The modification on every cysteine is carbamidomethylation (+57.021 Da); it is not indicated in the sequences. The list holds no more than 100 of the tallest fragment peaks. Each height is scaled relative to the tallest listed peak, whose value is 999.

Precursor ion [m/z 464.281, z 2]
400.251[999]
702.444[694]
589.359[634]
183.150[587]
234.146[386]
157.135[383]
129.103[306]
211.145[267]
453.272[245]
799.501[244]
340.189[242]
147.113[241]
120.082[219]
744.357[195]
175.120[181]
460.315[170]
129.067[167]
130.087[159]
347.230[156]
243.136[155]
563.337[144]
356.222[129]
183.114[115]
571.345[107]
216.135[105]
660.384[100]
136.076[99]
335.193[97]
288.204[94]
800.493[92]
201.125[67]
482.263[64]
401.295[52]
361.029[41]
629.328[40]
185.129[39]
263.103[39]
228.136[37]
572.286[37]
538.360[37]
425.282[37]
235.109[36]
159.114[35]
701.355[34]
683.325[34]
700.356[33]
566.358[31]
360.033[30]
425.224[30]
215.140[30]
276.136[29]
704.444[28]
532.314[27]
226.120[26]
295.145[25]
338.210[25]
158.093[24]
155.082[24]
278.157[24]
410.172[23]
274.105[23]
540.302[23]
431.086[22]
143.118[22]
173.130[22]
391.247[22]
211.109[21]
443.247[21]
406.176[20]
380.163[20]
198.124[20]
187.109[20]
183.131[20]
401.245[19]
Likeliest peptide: GAPLELLSK (firm, 99%)
Theoretical neutral mass: 926.5437 Da
Cleavages seen: 7 of 8
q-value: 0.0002
Measured neutral mass: 926.547 Da
Peak assignments: 147.11 (y1), 234.15 (y2), 347.23 (y3), 460.32 (y4), 589.36 (y5), 702.44 (y6), 799.50 (y7), 400.25 (y7^2), 129.07 (b2), 226.12 (b3), 129.10 (y1-H2O), 130.09 (y1-NH3), 216.14 (y2-H2O), 571.35 (y5-H2O), 391.25 (y7-H2O^2), 198.12 (a3), 173.13 (internal LS-CO), 183.11 (internal LS-H2O), 183.15 (internal PL-CO), 201.13 (internal LS), 211.15 (internal PL), 215.14 (internal LE-CO), 243.14 (internal LE), 338.21 (internal LEL-H2O), 340.19 (internal PLE), 356.22 (internal LEL), 453.27 (internal PLEL), 566.36 (internal PLELL)

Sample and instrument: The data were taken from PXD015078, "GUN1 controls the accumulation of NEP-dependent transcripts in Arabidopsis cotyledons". The sample was sourced from Arabidopsis thaliana. Sample details: strain: Col-0; genotype: wild type; material: seedlings (cotyledons); treatment: none (no lincomycin); time: 6 days after sowing; extract: soluble protein fraction. enzyme=trypsin. Mass spectrometer: Q Exactive.